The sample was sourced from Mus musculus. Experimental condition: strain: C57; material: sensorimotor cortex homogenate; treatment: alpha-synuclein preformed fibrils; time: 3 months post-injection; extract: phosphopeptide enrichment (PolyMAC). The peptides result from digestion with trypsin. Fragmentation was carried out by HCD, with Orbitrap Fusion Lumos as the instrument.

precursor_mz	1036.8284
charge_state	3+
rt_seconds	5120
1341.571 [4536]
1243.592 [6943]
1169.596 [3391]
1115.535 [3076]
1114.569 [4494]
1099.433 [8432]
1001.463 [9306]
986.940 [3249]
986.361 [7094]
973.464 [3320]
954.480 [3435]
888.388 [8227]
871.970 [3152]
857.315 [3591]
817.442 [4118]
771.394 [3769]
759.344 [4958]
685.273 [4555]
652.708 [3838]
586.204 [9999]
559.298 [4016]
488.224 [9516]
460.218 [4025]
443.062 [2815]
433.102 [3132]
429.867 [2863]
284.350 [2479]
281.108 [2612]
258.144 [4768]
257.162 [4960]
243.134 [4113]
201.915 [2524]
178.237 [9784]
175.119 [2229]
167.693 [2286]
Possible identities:
#1 [-17.0265]-QGS[+79.9663]LHVGDEILEINGTNVTNHSVDQLQK, 0.90
Modified residues: cyclisation to pyroglutamate on the N-terminus and phosphorylation on S3; Elemental formula: C128H207N38O50P; Cleavages seen: 8 of 27; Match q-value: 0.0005
Marked peaks: 243.13 [int EI], 257.16 [y_2-H2O], 258.14 [y_2-NH3], 488.22 [b_5-H3PO4], 586.20 [b_5], 685.27 [b_6], 759.34 [b_8-H3PO4], 817.44 [y_7], 857.32 [b_8], 888.39 [b_9-H3PO4], 986.36 [b_9], 1001.46 [b_10-H3PO4], 1099.43 [b_10], 1114.57 [b_11-H3PO4], 1169.60 [y_10], 1243.59 [b_12-H3PO4], 1341.57 [b_12]